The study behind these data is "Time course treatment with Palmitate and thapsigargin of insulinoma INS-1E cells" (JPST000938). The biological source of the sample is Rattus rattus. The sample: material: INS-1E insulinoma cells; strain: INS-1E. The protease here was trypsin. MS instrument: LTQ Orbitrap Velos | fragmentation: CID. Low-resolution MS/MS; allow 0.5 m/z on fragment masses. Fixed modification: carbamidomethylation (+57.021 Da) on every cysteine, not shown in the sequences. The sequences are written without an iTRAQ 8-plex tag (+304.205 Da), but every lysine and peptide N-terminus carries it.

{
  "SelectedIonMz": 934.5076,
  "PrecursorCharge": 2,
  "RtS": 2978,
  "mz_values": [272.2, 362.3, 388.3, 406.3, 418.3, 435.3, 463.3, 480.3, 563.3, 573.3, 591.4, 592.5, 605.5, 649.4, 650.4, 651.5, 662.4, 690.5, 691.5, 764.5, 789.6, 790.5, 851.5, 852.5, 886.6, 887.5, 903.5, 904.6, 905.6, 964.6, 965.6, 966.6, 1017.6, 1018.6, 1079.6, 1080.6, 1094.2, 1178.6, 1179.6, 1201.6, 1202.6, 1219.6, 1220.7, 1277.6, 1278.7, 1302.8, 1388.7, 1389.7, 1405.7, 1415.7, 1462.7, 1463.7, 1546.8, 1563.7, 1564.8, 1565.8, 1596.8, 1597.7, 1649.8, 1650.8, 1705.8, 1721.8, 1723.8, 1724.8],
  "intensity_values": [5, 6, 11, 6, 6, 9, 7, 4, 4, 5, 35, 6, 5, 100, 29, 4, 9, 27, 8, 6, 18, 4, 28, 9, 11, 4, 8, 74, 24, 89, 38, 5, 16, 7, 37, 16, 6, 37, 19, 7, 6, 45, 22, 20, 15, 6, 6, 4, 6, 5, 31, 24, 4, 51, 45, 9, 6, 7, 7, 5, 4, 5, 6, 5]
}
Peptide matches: {"TGQVVDISDTIYPR": 0.99}
Mass error: +0.7 ppm
Bond coverage: 11 of 13
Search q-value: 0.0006
Observed mass: 1867.001 Da
Interpreted peaks:
272.2,y2
406.3,b1
418.3,y3-NH3
435.3,y3
463.3,b2
563.3,a3
573.3,b3-H2O
591.4,b3
592.5,b3 isotope
649.4,y5
650.4,y5 isotope
662.4,a4
690.5,b4
691.5,b4 isotope
764.5,y6
789.6,b5
790.5,b5 isotope
851.5,y7
852.5,y7 isotope
886.6,b6-H2O
904.6,b6
905.6,b6 isotope
964.6,y8
965.6,y8 isotope
1017.6,b7
1018.6,b7 isotope
1079.6,y9
1080.6,y9 isotope
1178.6,y10
1179.6,y10 isotope
1201.6,b9-H2O
1219.6,b9
1220.7,b9 isotope
1277.6,y11
1278.7,y11 isotope
1302.8,b10-H2O
1388.7,y12-NH3
1389.7,y12-NH3 isotope
1405.7,y12
1415.7,b11-H2O
1462.7,y13
1463.7,y13 isotope
1596.8,b12